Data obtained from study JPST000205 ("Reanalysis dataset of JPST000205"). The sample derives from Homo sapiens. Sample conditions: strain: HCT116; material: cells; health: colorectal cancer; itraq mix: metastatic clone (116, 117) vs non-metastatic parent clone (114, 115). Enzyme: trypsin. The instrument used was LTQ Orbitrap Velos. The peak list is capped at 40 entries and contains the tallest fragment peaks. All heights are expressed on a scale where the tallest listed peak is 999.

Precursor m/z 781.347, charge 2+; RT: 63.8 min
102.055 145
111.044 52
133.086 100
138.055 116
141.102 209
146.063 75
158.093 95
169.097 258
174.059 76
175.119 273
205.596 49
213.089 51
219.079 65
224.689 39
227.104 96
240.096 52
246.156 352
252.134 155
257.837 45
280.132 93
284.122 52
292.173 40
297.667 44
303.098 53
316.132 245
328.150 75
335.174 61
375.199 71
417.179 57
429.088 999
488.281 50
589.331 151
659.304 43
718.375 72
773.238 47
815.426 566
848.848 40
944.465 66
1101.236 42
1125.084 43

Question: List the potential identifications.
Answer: [Acetyl]-MEPAM[Oxidation]EPETLEAR
Probability: 99%

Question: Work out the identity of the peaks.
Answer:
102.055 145 E immonium
111.044 52 none
133.086 100 none
138.055 116 none
141.102 209 none
146.063 75 a1
158.093 95 y1-NH3
169.097 258 none
174.059 76 b1
175.119 273 y1
205.596 49 none
213.089 51 none
219.079 65 none
224.689 39 none
227.104 96 none
240.096 52 none
246.156 352 y2
252.134 155 none
257.837 45 none
280.132 93 none
284.122 52 none
292.173 40 none
297.667 44 none
303.098 53 b2
316.132 245 internal PAM[Oxidation]
328.150 75 internal PET
335.174 61 none
375.199 71 y3
417.179 57 none
429.088 999 none
488.281 50 y4
589.331 151 y5
659.304 43 none
718.375 72 y6
773.238 47 none
815.426 566 y7
848.848 40 none
944.465 66 y8
1101.236 42 none
1125.084 43 none

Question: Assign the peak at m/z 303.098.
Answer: The ion b2 accounts for m/z 303.098: the first 2 residues (ME), charge 1+.

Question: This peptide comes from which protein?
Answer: ADP-ribosylation factor-binding protein GGA1 (GGA1, Q9UJY5), residues 1 to 13.

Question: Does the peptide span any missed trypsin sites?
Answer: Count: 0.